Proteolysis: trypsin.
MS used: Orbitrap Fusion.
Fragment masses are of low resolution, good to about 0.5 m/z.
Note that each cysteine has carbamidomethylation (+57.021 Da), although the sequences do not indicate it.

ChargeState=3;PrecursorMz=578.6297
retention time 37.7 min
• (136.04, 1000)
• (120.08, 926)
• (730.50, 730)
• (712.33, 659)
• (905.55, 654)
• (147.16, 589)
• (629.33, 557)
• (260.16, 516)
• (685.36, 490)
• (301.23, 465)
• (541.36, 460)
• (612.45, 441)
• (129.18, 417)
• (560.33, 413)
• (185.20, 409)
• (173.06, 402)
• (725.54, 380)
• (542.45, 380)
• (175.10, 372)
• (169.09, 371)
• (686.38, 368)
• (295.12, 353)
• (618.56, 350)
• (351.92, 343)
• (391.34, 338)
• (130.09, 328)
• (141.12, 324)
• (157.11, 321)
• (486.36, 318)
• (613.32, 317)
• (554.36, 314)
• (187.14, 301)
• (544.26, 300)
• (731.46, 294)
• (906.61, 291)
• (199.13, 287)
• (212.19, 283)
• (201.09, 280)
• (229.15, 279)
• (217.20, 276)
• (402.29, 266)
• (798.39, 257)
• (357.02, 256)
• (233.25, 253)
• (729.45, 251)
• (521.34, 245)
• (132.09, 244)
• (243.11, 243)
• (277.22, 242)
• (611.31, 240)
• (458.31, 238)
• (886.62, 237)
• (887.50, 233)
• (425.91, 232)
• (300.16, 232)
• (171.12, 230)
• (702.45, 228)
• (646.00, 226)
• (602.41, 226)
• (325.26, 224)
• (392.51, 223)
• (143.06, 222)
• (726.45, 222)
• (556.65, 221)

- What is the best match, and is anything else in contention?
  FERPVTVGYMYMLK
Conf.: near certain

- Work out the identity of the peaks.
    147.16 y1
  260.16 y2
  391.34 y3
  554.36 y4
  685.36 y5
  905.55 y7
  277.22 b2
  217.20 b3^2
  629.33 b5
  730.50 b6
  886.62 b8
  129.18 y1-H2O
  611.31 b5-H2O
  702.45 a6
  120.08 immonium F
  136.04 immonium Y
  731.46 b6 M+1
  906.61 y7 M+1

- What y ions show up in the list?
  y1, y2, y3, y4, y5 and y7.

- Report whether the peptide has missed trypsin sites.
  The peptide contains none.

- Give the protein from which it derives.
  DNA-directed RNA polymerase subunit beta (rpoB, P57146), residues 1221 to 1234.

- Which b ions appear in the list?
  b2, b3, b5, b6 and b8.